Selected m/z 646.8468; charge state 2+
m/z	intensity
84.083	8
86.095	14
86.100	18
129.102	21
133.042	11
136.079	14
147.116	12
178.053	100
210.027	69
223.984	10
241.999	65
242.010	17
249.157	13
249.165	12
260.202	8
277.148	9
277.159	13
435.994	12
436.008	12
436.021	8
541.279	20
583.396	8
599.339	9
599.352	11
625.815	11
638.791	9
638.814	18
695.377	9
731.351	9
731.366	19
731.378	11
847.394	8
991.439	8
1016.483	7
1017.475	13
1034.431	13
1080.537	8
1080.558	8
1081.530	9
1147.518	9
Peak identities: 1080.537 (y10); 86.095 (L/I immonium)
Sequence: VIPDGLHATVDR
Estimated probability: 0.60
Not ruled out: none of these (confidence 0.40)
Neutral mass: 1291.679 Da

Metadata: Taxon: Streptomyces globisporus. Digestion enzyme: trypsin. Run on TripleTOF 5600.